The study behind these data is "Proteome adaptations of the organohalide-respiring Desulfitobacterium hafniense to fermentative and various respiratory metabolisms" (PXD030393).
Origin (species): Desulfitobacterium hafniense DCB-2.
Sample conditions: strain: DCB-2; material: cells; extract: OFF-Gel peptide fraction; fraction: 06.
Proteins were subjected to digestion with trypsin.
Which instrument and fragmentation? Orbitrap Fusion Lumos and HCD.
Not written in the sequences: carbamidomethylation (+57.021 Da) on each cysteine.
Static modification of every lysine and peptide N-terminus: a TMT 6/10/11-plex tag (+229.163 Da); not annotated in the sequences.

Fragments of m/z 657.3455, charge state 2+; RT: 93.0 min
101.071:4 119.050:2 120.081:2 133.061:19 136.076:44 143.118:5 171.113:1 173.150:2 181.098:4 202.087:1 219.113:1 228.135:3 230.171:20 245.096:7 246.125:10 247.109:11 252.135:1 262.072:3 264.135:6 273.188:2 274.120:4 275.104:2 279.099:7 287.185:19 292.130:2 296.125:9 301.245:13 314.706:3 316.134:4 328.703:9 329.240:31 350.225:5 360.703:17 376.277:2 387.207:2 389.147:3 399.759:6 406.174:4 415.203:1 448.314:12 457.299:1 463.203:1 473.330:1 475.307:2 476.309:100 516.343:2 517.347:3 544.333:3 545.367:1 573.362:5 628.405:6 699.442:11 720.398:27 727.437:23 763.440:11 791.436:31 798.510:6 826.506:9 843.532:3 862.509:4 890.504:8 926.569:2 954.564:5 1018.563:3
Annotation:
133.061 y1
296.125 y2
329.240 b1
476.309 b2
573.362 b3
720.398 b4
791.436 b5
890.504 b6
1018.563 b7
279.099 y2-NH3
406.174 y3-H2O
727.437 b5-CH4SO
826.506 b6-CH4SO
954.564 b7-CH4SO
301.245 a1
448.314 a2
545.367 a3
763.440 a5
862.509 a6
143.118 int. AV-CO
171.113 int. AV
228.135 int. VQ
245.096 int. PM[Oxidation]
264.135 int. QY-CO
292.130 int. QY
316.134 int. PM[Oxidation]A
415.203 int. PM[Oxidation]AV
463.203 int. FPM[Oxidation]A
101.071 immonium Q
120.081 immonium F
136.076 immonium Y
230.171 tag ion
Potential peptides:
1. VFPM[Oxidation]AVQYN (prob. 0.99)
Modifications: oxidation on M4; Molecular formula: C58[13C]4H93N12[15N]O16S; Calculated mass: 1312.6688 Da; Organism: Desulfitobacterium hafniense; Measured neutral mass: 1312.676 Da